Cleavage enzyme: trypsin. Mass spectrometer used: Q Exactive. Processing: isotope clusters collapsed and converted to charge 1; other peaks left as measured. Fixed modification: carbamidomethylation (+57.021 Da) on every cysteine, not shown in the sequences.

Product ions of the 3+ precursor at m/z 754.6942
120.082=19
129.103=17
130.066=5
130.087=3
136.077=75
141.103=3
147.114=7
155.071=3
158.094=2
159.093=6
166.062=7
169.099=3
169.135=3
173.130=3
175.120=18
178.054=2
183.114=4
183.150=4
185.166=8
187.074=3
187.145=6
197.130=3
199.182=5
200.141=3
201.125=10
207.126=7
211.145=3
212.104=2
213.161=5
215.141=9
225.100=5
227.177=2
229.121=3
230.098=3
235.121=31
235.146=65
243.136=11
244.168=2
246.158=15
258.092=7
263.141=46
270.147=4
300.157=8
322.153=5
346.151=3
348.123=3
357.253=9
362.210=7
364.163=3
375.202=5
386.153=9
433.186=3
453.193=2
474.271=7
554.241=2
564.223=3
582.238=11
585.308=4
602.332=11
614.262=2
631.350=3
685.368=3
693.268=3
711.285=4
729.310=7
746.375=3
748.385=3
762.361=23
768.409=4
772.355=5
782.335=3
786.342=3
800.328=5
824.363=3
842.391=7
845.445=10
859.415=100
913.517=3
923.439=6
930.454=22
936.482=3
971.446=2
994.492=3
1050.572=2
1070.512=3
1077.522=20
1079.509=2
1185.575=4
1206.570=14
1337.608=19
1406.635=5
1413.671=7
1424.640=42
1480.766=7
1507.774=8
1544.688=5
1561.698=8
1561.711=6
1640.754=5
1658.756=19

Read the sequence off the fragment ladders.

The 3+ precursor at m/z 754.6942 corresponds to a neutral mass of 2261.061 Da.

From a start of water plus a proton (19.018), the y ions read from the C-terminal end:
y1 175.120: +156.102 = R
y2 246.158: +71.038 = A
y3 375.202: +129.044 = E
y4 474.271: +99.069 = V
y5 602.332: +128.061 = Q
y6 762.361: +160.029 = C(+57.02)
y7 859.415: +97.054 = P
y8 930.454: +71.039 = A
y9 1077.522: +147.068 = F
y10 1206.570: +129.048 = E
y11 1337.608: +131.038 = M
y12 1424.640: +87.032 = S
y13 1561.698: +137.058 = H
y14 1658.756: +97.058 = P
Gap from the last y ion to MH+: 603.31 = a stretch of undetermined residues

b series from the N-terminal end, starting value H+ (1.007):
b2 263.141: +262.134 = a mass that would fit V + Y
b3 362.210: +99.069 = V
b(n) 1185.575: +823.365 = a stretch of undetermined residues

From b 362.210, y 1658.756 and the neutral mass: 242.11 = a mass that would fit E + L/I, or N + Q

These steps get as far as <262.134>V<242.11>PHSMEFAPCQVEAR, leaving the gaps open.

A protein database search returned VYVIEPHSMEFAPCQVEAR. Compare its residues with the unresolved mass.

Gap 262.134 -> VY (262.132)
Gap 242.11 -> IE (242.127)
Whole peptide: calculated 2261.061 Da, measured 2261.061.

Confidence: 99%
Fragment annotation:
Imm-F: 120.082
Imm-Y: 136.077
int AP-CO: 141.103
y(1)-NH3+: 158.094
int AP: 169.099
y(1)+: 175.120
int VI-CO: 185.166
int VE-CO: 201.125
int PH-CO: 207.126
int VI: 213.161
int IE-CO: 215.141
int HS: 225.100
int VE: 229.121
int PC-CO: 230.098
int PH: 235.121
a(2)+: 235.146
int IE: 243.136
y(2)+: 246.158
int PC: 258.092
b(2)+: 263.141
int VEA: 300.157
int PHS: 322.153
int EPH-H2O: 346.151
int SME: 348.123
b(3)+: 362.210
int EPH: 364.163
y(3)+: 375.202
int PCQ: 386.153
int PHSM: 453.193
y(4)+: 474.271
int PHSME: 582.238
y(5)-NH3+: 585.308
y(5)+: 602.332
int PCQVE: 614.262
int PHSMEF: 729.310
y(6)+: 762.361
y(13)-H2O++: 772.355
y(7)-NH3+: 842.391
y(7)+: 859.415
y(8)+: 930.454
y(9)+: 1077.522
b(10)+: 1185.575
y(10)+: 1206.570
y(11)+: 1337.608
y(12)-H2O+: 1406.635
y(12)+: 1424.640
y(13)-NH3+: 1544.688
y(13)+: 1561.698
y(14)-H2O+: 1640.754
y(14)+: 1658.756